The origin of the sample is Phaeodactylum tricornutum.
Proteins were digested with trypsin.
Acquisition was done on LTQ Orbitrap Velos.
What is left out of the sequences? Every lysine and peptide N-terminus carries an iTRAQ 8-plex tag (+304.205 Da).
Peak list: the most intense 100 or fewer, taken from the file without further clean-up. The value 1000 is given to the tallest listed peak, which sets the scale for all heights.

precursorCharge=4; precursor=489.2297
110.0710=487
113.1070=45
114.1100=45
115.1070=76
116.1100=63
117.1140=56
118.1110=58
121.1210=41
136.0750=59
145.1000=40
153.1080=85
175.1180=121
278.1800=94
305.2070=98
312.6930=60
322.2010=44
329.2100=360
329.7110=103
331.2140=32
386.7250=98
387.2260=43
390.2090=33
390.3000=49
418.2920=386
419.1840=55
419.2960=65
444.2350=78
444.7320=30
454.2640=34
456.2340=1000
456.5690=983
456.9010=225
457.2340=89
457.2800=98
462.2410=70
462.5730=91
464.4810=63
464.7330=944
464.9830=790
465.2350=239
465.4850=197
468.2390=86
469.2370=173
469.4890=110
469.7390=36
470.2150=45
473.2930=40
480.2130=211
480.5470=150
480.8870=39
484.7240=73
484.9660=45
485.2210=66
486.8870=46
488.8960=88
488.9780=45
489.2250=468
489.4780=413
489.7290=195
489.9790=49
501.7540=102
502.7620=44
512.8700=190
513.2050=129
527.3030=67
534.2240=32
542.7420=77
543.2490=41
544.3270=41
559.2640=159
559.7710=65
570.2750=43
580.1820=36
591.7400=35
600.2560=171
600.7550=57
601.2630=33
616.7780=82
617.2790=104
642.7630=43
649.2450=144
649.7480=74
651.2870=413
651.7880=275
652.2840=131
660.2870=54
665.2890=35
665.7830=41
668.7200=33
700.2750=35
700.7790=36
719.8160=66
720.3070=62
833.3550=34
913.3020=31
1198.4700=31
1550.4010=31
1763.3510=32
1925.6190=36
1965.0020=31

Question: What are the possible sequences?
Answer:
* IHS(+79.97)DDDDDLAAARR: confident

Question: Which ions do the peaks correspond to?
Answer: 110.0710 imm(H), 113.1070 tag reporter, 114.1100 tag reporter, 115.1070 tag reporter, 116.1100 tag reporter, 117.1140 tag reporter, 118.1110 tag reporter, 121.1210 tag reporter, 175.1180 y1, 278.1800 b2++, 312.6930 b3-H3PO4++, 329.2100 y6++, 329.7110 y6++ M+1, 331.2140 y2, 386.7250 y7++, 387.2260 y7++ M+1, 390.3000 a1, 418.2920 b1, 419.1840 b4++, 419.2960 b1 M+1, 444.2350 y8++, 464.7330 precursor-H3PO4++++, 464.9830 precursor-H3PO4++++ M+1, 465.2350 precursor-H3PO4++++ M+2, 465.4850 precursor-H3PO4++++ M+3, 473.2930 y4, 484.7240 precursor-H2O++++, 484.9660 precursor-NH3++++, 485.2210 precursor-NH3++++ M+1, 489.2250 precursor++++, 489.4780 precursor++++ M+1, 489.7290 precursor++++ M+2, 489.9790 precursor++++ M+3, 501.7540 y9++, 512.8700 y13+++, 513.2050 y13+++ M+1, 527.3030 y5-NH3, 534.2240 b6++, 542.7420 b7-H3PO4++, 543.2490 b7-H3PO4++ M+1, 544.3270 y5, 559.2640 y10++, 559.7710 y10++ M+1, 591.7400 b7++, 600.2560 b8-H3PO4++, 600.7550 b8-H3PO4++ M+1, 616.7780 y11++, 617.2790 y11++ M+1, 649.2450 b8++, 649.7480 b8++ M+1, 651.2870 y12-H3PO4++, 651.7880 y12-H3PO4++ M+1, 652.2840 y12-H3PO4++ M+2, 700.2750 y12++, 700.7790 y12++ M+1, 719.8160 y13-H3PO4++

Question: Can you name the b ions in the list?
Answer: b1, b2, b4, b6, b7 and b8.

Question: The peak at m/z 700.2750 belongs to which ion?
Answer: mz=700.2750; ion=y12++; description=the last 12 residues (SDDDDDLAAARR), charge 2+

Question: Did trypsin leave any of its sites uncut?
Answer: missed=1; after R13.

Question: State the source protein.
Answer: Uncharacterized protein (PHATRDRAFT_44687, B7FUX8), residues 184 to 197.